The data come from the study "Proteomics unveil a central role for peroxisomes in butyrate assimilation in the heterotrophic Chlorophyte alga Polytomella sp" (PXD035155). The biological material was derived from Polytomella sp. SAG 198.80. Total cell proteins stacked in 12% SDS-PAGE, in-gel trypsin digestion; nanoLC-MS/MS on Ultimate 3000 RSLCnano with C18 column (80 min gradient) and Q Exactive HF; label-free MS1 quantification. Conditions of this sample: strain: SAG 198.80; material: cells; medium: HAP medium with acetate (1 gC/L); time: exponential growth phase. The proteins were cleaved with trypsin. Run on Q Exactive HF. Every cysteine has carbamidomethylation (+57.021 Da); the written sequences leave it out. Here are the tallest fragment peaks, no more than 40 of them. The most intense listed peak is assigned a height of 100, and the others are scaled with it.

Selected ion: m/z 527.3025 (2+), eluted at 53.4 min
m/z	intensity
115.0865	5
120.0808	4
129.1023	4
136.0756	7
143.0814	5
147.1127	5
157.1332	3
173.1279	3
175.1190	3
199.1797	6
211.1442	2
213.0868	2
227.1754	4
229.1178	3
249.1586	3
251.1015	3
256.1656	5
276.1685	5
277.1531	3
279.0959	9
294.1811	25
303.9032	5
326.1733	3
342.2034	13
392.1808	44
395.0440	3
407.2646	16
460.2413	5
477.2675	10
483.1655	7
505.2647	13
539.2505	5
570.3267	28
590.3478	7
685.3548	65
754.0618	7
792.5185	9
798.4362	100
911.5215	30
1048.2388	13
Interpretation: AALLDYLFK 99%
Monoisotopic mass: 1052.5906 Da; Precursor error: -0.2 ppm; Intensity explained: 83%; Bonds covered: 7 of 8; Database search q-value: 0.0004; Source protein: DNA polymerase phi subunit (PPAR00522_LOCUS9923, A0A7S0UW32); Location: 532-540; Order not shown by the fragments: none
Ions assigned:
  115.0865 a2
  120.0808 imm F
  129.1023 y1-18
  136.0756 imm Y
  143.0814 b2
  147.1127 y1
  199.1797 LL-28 internal
  227.1754 LL internal
  229.1178 LD internal
  251.1015 DY-28 internal
  256.1656 b3
  276.1685 y2-18
  277.1531 y2-17
  279.0959 DY internal
  294.1811 y2
  342.2034 LLD internal
  392.1808 LDY internal
  407.2646 y3
  505.2647 LLDY internal
  539.2505 DYLF internal
  570.3267 y4
  685.3548 y5
  798.4362 y6
  911.5215 y7